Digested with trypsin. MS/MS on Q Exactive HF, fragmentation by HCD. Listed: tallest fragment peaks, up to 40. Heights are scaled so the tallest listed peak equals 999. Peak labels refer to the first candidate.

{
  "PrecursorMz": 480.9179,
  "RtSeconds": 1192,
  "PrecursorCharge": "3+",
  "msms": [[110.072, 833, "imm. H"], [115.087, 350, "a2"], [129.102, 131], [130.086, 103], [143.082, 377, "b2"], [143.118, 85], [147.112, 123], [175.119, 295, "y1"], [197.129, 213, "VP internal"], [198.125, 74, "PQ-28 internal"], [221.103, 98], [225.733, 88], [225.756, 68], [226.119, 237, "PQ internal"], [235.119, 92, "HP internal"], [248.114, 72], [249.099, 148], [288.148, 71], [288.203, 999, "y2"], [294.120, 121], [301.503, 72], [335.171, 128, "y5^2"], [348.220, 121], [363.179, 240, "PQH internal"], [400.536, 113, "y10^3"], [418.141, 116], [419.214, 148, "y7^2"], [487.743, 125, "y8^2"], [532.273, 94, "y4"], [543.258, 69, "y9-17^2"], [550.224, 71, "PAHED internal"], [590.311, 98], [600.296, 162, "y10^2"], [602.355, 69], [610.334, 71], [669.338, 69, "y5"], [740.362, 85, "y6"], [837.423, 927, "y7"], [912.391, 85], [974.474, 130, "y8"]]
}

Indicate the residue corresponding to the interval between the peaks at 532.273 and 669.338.
The residue matching the gap of 137.065 is histidine (H), residue mass 137.059.

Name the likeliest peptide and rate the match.
  AAVPQHPAHEDLR (confidence 99%)